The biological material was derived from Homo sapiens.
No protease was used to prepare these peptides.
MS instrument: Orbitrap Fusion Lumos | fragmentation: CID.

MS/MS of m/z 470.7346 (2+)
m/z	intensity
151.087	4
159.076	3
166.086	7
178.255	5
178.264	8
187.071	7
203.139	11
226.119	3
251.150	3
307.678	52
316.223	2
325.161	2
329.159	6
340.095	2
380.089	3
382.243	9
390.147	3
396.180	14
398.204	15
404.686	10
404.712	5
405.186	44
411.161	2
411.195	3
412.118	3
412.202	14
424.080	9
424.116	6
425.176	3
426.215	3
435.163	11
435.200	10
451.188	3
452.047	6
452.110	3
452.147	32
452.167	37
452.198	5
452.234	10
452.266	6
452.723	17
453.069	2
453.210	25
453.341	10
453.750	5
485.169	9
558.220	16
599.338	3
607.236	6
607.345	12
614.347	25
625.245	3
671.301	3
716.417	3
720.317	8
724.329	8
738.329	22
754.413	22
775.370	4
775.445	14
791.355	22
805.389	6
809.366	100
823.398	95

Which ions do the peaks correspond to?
{"203.139": "y_2", "316.223": "y_3", "599.338": "y_6", "625.245": "b_6", "738.329": "b_7", "809.366": "b_8", "607.236": "b_6-H2O", "720.317": "b_7-H2O", "791.355": "b_8-H2O"}

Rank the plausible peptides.
EPDPADLAL (probable)

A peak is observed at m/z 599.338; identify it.
It is y_6 at m/z 599.338: the last 6 residues (PADLAL), charge 1+.

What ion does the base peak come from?
The peak at m/z 809.366 is assigned to b_8, which represents the first 8 residues (EPDPADLA), charge 1+.